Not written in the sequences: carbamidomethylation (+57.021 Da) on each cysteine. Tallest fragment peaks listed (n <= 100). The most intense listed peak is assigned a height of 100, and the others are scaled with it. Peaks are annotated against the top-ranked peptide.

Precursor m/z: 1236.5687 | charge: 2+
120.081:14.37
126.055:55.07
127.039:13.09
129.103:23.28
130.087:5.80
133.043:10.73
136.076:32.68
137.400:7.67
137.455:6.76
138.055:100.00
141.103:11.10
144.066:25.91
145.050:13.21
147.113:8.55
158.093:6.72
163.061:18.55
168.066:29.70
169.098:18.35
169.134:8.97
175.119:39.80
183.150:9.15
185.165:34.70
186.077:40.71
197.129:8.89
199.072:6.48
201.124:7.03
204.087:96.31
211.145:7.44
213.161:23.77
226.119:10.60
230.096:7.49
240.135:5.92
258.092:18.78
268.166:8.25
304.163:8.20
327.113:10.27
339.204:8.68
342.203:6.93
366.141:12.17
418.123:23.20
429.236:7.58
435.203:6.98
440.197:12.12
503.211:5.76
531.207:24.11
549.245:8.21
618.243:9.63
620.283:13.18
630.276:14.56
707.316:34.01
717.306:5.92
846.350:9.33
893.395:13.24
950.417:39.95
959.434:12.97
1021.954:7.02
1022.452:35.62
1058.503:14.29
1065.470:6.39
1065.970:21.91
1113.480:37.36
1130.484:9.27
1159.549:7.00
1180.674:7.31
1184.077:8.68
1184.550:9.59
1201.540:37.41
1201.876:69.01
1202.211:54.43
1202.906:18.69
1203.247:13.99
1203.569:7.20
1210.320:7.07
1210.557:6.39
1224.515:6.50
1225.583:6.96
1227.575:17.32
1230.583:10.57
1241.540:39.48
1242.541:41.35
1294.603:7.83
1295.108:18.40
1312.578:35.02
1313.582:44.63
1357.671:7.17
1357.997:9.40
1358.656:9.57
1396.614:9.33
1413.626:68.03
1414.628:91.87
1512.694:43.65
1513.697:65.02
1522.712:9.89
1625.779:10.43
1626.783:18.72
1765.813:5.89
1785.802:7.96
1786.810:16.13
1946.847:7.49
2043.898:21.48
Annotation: y1 = 175.119; y2 = 304.163; y3 = 435.203; y4 = 549.245; y5 = 620.283; y6 = 707.316; y7 = 893.395; y8 = 950.417; y9 = 1113.480; y10 = 1241.540; y11 = 1312.578; y12 = 1413.626; y13 = 1512.694; y14 = 1625.779; y15 = 1785.802; y17++ = 1021.954; y18++ = 1065.470; b2 = 213.161; b3 = 342.203; b4 = 429.236; b7 = 846.350; b8 = 959.434; b9 = 1058.503; b10 = 1159.549; b11 = 1230.583; b12 = 1358.656; y1-NH3 = 158.093; y10-NH3 = 1224.515; a2 = 185.165; internal PCC = 418.123; internal PCCI = 531.207; internal PCCIV = 630.276; immonium C(cam) = 133.043; immonium Y = 136.076; y17++ M+1 = 1022.452; y18++ M+1 = 1065.970; y10 M+1 = 1242.541; y11 M+1 = 1313.582; y12 M+1 = 1414.628; y13 M+1 = 1513.697; y14 M+1 = 1626.783; y15 M+1 = 1786.810
Shortlist:
- LVESPCCIVTAQYGWSANMER with an M+1 precursor	90%
Elemental formula: C105H163N29O34S3
Matched intensity: 50%
Observed mass: 2471.123 Da (M+1 peak)

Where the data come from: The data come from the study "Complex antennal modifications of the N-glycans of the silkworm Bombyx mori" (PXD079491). Species of origin: Bombyx mori. The digestion used trypsin. Instrument used: Q Exactive HF. Fragmentation used: HCD.